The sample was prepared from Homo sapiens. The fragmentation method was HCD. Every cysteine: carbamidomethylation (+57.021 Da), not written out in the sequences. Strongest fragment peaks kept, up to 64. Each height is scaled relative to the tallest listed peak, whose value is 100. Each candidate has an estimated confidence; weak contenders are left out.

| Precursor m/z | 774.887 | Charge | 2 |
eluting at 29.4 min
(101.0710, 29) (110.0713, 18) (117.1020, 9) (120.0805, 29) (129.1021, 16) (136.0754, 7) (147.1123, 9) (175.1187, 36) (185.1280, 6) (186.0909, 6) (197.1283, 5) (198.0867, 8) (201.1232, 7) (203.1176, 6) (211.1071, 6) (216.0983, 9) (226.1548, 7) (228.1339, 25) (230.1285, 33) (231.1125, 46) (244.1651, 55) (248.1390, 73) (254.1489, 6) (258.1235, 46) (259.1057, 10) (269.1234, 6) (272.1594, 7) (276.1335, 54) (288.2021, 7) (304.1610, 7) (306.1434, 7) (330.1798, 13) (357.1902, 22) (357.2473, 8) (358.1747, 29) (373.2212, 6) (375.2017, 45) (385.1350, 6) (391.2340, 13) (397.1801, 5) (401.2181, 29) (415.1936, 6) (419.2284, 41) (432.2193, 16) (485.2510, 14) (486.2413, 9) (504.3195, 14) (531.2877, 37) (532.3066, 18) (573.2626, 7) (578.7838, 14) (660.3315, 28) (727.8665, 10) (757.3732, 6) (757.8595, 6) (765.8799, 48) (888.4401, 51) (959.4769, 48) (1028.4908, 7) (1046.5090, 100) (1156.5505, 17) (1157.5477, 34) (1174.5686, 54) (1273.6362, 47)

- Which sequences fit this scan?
  QFVQSADLEVQER (prob. 0.99)

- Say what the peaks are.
  101.07 [a(1)], 120.08 [imm F], 175.12 [y(1)], 198.09 [internal QS-H2O], 216.10 [internal QS], 228.13 [internal VQ], 248.14 [a(2)], 258.12 [b(2)-H2O], 259.11 [b(2)-NH3], 276.13 [b(2)], 304.16 [y(2)], 357.19 [b(3)-H2O], 358.17 [b(3)-NH3], 375.20 [b(3)], 415.19 [y(3)-NH3], 432.22 [y(3)], 485.25 [b(4)-H2O], 531.29 [y(4)], 573.26 [b(5)-NH3], 578.78 [y(10)-H2O²⁺], 660.33 [y(5)], 765.88 [precursor-H2O²⁺], 888.44 [y(7)], 959.48 [y(8)], 1028.49 [y(9)-H2O], 1046.51 [y(9)], 1156.55 [y(10)-H2O], 1157.55 [y(10)-NH3], 1174.57 [y(10)], 1273.64 [y(11)]

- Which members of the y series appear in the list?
  y1, y2, y3, y4, y5, y7, y8, y9, y10 and y11.

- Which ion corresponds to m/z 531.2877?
  The ion observed at m/z 531.2877 is y(4). It represents the last 4 residues (VQER), charge 1+.

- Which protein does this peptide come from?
  AP-3 complex subunit delta-1 (AP3D1, O14617), residues 559 to 571.